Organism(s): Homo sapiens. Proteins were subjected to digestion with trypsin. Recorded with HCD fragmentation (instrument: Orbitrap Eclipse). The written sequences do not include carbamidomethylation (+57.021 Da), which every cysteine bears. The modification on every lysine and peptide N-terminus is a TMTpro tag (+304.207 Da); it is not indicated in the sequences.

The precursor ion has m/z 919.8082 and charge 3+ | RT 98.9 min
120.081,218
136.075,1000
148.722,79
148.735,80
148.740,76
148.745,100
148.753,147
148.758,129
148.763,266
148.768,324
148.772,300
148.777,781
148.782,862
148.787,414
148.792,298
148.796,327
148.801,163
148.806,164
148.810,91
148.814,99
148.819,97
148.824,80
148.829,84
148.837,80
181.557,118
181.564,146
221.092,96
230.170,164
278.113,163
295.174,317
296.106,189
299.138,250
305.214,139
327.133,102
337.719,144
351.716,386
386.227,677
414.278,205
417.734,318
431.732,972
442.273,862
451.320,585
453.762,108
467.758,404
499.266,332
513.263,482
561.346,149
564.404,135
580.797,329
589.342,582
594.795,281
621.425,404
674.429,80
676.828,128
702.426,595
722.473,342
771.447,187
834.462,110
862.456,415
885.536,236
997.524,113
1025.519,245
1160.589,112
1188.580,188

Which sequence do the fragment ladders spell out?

The neutral mass calculated from the precursor m/z 919.8082 and charge 3+ is 2756.403 Da.

y series from the C-terminal end, starting value H2O + H+ (19.018):
y1 451.320: +432.302 = K(+304.21)
y2 564.404: +113.084 = L/I
y3 621.425: +57.021 = G
y4 722.473: +101.048 = T
y5 885.536: +163.063 = Y
Subtract the last y ion from the whole peptide (MH+): 1871.87 = residues not identified by this step

Here is the b series, read from the N-terminus and starting from a proton (1.007):
b1 442.273: +441.266 = H with the terminal +304.21
b2 589.342: +147.069 = F
b3 702.426: +113.084 = L/I
b4 862.456: +160.030 = C(+57.02)
b5 1025.519: +163.063 = Y
b6 1188.580: +163.061 = Y

Between the cleavages of b 1188.580 and y 885.536, by the precursor mass: 684.30 = residues not identified by this step

Reading, N- to C-terminus: HFLCYY(684.30 Da)YTGLK (unresolved stretches are given as masses). L stands for leucine or isoleucine, which have the same mass.

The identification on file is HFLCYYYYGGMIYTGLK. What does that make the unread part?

684.30: YYGGMI, 684.294 by calculation
Peptide mass: 2756.399 Da (calculated).

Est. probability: 99%
Ions assigned: 120.08 F immonium, 136.08 Y immonium, 221.09 internal YG, 278.11 internal YGG, 295.17 b2 2+, 299.14 internal YY-CO, 305.21 tag ion, 327.13 internal YY, 351.72 b3 2+, 414.28 a1, 431.73 b4 2+, 442.27 b1, 451.32 y1, 513.26 b5 2+, 561.35 a2, 564.40 y2, 589.34 b2, 594.80 b6 2+, 621.43 y3, 674.43 a3, 702.43 b3, 722.47 y4, 834.46 a4, 862.46 b4, 885.54 y5, 997.52 a5, 1025.52 b5, 1160.59 a6, 1188.58 b6